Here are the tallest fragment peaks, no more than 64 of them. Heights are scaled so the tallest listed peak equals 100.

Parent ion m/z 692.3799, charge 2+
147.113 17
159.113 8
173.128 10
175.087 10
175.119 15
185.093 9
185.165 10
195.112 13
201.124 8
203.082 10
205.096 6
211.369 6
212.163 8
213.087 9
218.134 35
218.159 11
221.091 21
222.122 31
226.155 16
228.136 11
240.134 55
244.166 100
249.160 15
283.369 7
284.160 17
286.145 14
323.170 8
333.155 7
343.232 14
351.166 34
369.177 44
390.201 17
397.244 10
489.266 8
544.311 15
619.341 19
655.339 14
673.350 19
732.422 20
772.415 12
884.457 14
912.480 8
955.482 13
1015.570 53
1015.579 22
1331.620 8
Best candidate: [Gln->pyro-Glu]-QKEPSVLFEVPK
Reliability: 99%
Elemental formula: C65H102N14O19 | Monoisotopic mass: 1382.7446 Da | Precursor mass error: +0.5 ppm | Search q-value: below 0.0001 | From protein: Synaptotagmin-like protein 4 (SYTL4, Q96C24) | Residues: 176-187 | Protein's organism: Homo sapiens
Annotated peaks:
147.113	y1
244.166	y2
343.232	y3
619.341	y5
732.422	y6
1015.579	y9
240.134	b2
369.177	b3
912.480	b8
226.155	y2-18
222.122	b2-18
351.166	b3-18
185.093	int(PS)
284.160	int(PSV)
390.201	int(LFE)
397.244	int(PSVL)
489.266	int(VLFE)
544.311	int(PSVLF)
673.350	int(PSVLFE)

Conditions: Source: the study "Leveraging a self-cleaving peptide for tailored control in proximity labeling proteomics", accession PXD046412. The sample under study is from Homo sapiens. The sample: material: cells; extract: streptavidin pull-down of biotinylated proteins. Enzymatic digestion was performed using trypsin. Source instrument: Q Exactive HF. These are deconvoluted peaks, so an ion of higher charge, the precursor included, can appear at its 1+ m/z.